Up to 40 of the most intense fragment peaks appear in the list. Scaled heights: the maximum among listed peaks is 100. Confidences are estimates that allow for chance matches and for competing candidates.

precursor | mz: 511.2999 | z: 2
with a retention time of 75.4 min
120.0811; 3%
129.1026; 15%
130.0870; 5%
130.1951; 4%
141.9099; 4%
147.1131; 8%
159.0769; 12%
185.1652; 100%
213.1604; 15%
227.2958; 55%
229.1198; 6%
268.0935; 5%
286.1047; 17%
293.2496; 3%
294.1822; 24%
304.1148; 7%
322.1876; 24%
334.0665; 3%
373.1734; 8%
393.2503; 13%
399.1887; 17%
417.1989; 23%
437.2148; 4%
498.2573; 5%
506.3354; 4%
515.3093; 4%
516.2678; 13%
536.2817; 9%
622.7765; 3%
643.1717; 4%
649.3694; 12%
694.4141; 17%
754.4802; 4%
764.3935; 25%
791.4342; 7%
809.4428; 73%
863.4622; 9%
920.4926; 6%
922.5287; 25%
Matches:
* VIDTSLVFK (confidence 99%)
Modified residues: none
Molecular formula: C48H80N10O14
Calculated monoisotopic mass: 1020.5855 Da
Precursor mass error: -0.3 ppm
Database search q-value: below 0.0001
Measured neutral mass: 1020.585 Da
Order taken from the database: T4-S5
Ions assigned:
120.0811; 3% = imm F
129.1026; 15% = y1-H2O
130.0870; 5% = y1-NH3
130.1951; 4% = n/a
141.9099; 4% = n/a
147.1131; 8% = y1
159.0769; 12% = n/a
185.1652; 100% = a2
213.1604; 15% = b2
227.2958; 55% = n/a
229.1198; 6% = int(ID)
268.0935; 5% = n/a
286.1047; 17% = int(DTS-H2O)
293.2496; 3% = n/a
294.1822; 24% = y2
304.1148; 7% = int(DTS)
322.1876; 24% = n/a
334.0665; 3% = n/a
373.1734; 8% = n/a
393.2503; 13% = y3
399.1887; 17% = n/a
417.1989; 23% = int(IDTS)
437.2148; 4% = n/a
498.2573; 5% = b5-H2O
506.3354; 4% = y4
515.3093; 4% = n/a
516.2678; 13% = b5
536.2817; 9% = n/a
622.7765; 3% = n/a
643.1717; 4% = n/a
649.3694; 12% = n/a
694.4141; 17% = y6
754.4802; 4% = n/a
764.3935; 25% = n/a
791.4342; 7% = y7-H2O
809.4428; 73% = y7
863.4622; 9% = n/a
920.4926; 6% = n/a
922.5287; 25% = y8

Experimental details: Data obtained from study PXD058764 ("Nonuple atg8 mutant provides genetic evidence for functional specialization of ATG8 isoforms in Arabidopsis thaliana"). Species: Arabidopsis thaliana. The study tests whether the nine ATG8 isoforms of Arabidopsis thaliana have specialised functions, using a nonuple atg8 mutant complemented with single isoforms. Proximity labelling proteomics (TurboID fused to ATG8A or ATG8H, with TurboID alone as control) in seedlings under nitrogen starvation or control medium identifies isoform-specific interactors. Proteins were proteolysed with trypsin. MS/MS on Orbitrap Exploris 480, fragmentation by HCD.